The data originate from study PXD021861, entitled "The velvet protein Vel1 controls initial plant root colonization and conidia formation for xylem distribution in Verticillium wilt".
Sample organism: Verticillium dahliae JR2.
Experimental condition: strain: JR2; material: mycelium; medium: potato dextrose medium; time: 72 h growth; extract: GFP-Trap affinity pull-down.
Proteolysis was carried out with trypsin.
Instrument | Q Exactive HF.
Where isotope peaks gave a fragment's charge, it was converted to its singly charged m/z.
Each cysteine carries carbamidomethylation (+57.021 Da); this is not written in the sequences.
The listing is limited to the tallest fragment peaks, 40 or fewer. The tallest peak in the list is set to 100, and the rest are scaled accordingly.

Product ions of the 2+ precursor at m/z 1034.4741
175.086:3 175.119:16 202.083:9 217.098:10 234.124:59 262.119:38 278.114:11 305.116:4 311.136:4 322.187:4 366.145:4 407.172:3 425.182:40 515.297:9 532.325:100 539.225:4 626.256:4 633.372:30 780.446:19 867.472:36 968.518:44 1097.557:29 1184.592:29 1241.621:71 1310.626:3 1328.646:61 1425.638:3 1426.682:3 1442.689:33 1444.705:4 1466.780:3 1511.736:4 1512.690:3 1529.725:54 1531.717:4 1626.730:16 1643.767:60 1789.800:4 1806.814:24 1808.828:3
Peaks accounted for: 175.119 y(1); 202.083 NS internal; 234.124 a(2); 262.119 b(2); 278.114 YN internal; 322.187 y(2); 407.172 b(3)-H2O; 425.182 b(3); 515.297 y(4)-NH3; 532.325 y(4); 539.225 b(4); 626.256 b(5); 633.372 y(5); 780.446 y(6); 867.472 y(7); 968.518 y(8); 1097.557 y(9); 1184.592 y(10); 1241.621 y(11); 1310.626 y(12)-H2O; 1328.646 y(12); 1442.689 y(13); 1512.690 y(14)-NH3; 1529.725 y(14); 1626.730 y(15)-NH3; 1643.767 y(15); 1789.800 y(16)-NH3; 1806.814 y(16)
Best candidate: NFYNSNSGSETSFTPLFR, 0.99
Mass error: +0.1 ppm
Share of listed intensity explained: 94%
Bonds covered: 15 of 17
Order not fixed by the main ion series: N1-F2, P15-L16